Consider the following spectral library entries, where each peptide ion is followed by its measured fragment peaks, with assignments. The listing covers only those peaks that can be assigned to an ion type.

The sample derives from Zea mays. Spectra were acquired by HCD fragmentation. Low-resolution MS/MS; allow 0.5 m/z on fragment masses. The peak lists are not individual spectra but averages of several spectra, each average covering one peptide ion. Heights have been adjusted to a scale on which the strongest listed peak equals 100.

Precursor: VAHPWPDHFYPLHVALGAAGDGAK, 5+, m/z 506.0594
(147.1; 35) (y1)
(218.3; 10) (y2)
(275.2; 63) (y3)
(390.3; 23) (y4)
(447.3; 100) (y5)
(448.3; 20) (y5 isotope)
(518.3; 49) (y6)
(519.3; 15) (y6 isotope)
(534.1; 26) (y12 2+)
(590.2; 69) (y13 2+ or b15 3+)
(626.1; 48) (b10 2+)
(628.0; 8) (b16 3+)
(660.5; 7) (a6)
(759.5; 5) (y9)
(799.7; 41) (b13 2+)
(803.4; 11) (b7)
(1250.7; 11) (b10)
(1460.8; 7) (b12)
Estimated confidence: confident, 99%

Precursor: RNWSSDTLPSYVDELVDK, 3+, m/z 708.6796
(147.2; 8) (y1)
(243.2; 7) (a2)
(245.1; 7) (y2-NH3)
(262.2; 16) (y2)
(344.2; 7) (y3-NH3)
(361.3; 10) (y3)
(424.4; 15) (b7 2+)
(457.4; 17) (b3 or y4-NH3)
(474.4; 11) (y4)
(544.4; 13) (b4)
(582.9; 43) (y10 2+)
(603.5; 19) (y5)
(604.4; 7) (y5 isotope)
(631.4; 10) (b5)
(718.5; 30) (y6)
(719.5; 9) (y6 isotope)
(746.4; 68) (b6)
(817.6; 29) (y7)
(818.5; 10) (y7 isotope)
(829.5; 58) (b7-H2O)
(847.5; 100) (b7)
(848.5; 32) (b7 isotope)
(960.6; 87) (b8)
(961.5; 33) (b8 isotope)
(980.6; 30) (y8)
(981.6; 15) (y8 isotope)
(1067.6; 42) (y9)
(1068.6; 17) (y9 isotope)
(1146.6; 10) (y10-H2O)
(1164.7; 95) (y10)
(1165.6; 40) (y10 isotope)
Estimated confidence: confident, 99%

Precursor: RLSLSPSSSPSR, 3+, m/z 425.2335
(129.1; 100) (a1)
(175.1; 85) (y1)
(267.1; 26) (y5 2+)
(357.3; 42) (b3)
(359.2; 54) (y3 or y7 2+)
(371.4; 43) (b7 2+)
(446.3; 46) (y4)
(470.4; 66) (b4)
(533.3; 76) (y5)
(557.4; 97) (b5)
(558.4; 31) (b5 isotope)
(620.4; 84) (y6)
(717.4; 37) (y7)
Estimated confidence: confident, 99%

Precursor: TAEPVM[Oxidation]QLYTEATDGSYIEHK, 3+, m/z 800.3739
(136.1; 58) (immonium Y)
(145.1; 94) (a2)
(147.2; 33) (y1)
(173.1; 100) (b2)
(266.2; 24) (y2-H2O)
(284.2; 43) (y2)
(302.2; 23) (b3)
(395.3; 21) (y3-H2O)
(475.1; 22) (y8 2+)
(525.4; 24) (y9 2+ or b9 2+)
(689.4; 32) (y5)
(757.6; 25) (y13 2+)
(833.5; 80) (y7)
(834.5; 30) (y7 isotope)
(886.6; 21) (b8)
(948.6; 53) (y8)
(949.5; 26) (y8 isotope)
(1120.6; 34) (y10)
(1121.7; 27) (y10 isotope)
(1350.6; 44) (y12 or b12)
(1513.9; 32) (y13)
Estimated confidence: confident, 99%